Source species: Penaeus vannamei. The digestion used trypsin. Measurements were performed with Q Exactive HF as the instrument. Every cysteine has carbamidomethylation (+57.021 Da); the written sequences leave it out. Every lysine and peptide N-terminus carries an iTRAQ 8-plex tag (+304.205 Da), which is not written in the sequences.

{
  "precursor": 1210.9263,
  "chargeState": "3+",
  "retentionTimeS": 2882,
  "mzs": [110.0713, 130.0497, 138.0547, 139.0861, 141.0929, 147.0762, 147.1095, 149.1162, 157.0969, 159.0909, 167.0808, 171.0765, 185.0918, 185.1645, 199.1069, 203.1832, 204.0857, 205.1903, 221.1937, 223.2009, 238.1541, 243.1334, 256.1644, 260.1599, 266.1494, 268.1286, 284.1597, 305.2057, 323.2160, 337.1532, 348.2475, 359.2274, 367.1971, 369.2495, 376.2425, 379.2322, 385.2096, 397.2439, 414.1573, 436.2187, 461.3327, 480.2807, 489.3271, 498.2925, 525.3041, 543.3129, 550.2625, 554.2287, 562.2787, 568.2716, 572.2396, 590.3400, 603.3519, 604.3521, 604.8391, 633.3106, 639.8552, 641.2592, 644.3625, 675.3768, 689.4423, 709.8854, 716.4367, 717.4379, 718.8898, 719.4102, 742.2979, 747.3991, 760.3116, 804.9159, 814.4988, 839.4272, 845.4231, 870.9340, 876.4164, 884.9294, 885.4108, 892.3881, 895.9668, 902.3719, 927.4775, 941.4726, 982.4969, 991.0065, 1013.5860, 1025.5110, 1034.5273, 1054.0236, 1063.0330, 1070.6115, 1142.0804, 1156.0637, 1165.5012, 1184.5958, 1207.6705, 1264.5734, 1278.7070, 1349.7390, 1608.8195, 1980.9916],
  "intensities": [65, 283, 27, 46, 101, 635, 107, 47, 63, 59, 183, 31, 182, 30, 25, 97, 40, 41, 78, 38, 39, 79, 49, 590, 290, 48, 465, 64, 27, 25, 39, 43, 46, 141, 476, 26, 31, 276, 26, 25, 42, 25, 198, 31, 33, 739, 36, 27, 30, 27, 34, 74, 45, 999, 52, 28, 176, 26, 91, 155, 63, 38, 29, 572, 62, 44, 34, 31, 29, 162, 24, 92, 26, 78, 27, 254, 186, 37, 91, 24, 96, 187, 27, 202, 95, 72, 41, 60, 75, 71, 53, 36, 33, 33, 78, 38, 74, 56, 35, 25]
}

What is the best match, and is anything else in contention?
  AIDIPAQGHAASGDCIVSGWGTTSEGGSTPSVLQ, 99%

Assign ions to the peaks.
| m/z | ion |
|---|---|
| 604.3521 | b3 |
| 543.3129 | y5 |
| 147.0762 | y1 |
| 260.1599 | y2 |
| 717.4379 | b4 |
| 376.2425 | b1 |
| 284.1597 | internal PSV |
| 266.1494 | internal PSV-H2O |
| 130.0497 | y1-NH3 |
| 397.2439 | internal PSVL |
| 884.9294 | b15++ |
| 991.0065 | b17++ |
| 489.3271 | b2 |
| 941.4726 | b16++ |
| 167.0808 | internal PS-H2O |
| 185.0918 | internal PS |
| 639.8552 | b10++ |
| 804.9159 | b14++ |
| 675.3768 | b11++ |
| 1013.5860 | b7 |
| 644.3625 | y6 |
| 243.1334 | y2-NH3 |
| 1207.6705 | b9 |
| 1063.0330 | b19++ |
| 1278.7070 | b10 |
| 1025.5110 | b18-H2O++ |
| 1070.6115 | b8 |
| 110.0713 | imm H |
| 157.0969 | internal PS-CO |
| 718.8898 | b12++ |
| 1054.0236 | b19-H2O++ |
| 159.0909 | imm W |
| 1349.7390 | b11 |
| 359.2274 | y3 |
| 461.3327 | a2 |
| 1034.5273 | b18++ |
| 709.8854 | b12-H2O++ |
| 1156.0637 | b20++ |
| 1608.8195 | b14 |
| 1184.5958 | b21++ |
| 525.3041 | y5-H2O |
| 385.2096 | internal TPSV |
| 747.3991 | b13++ |
| 982.4969 | b17-NH3++ |
| 876.4164 | b15-NH3++ |
| 845.4231 | y9 |
| 199.1069 | internal TP |
| 1980.9916 | b17 |
| 814.4988 | b5 |

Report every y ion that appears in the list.
y1, y2, y3, y5, y6 and y9.

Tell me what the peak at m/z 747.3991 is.
m/z 747.3991 is identified as b13++, representing the first 13 residues (AIDIPAQGHAASG), charge 2+.

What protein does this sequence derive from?
Trypsin (C7M84_012957, A0A3R7M720), residues 144 to 177 (shared; other genes: 5).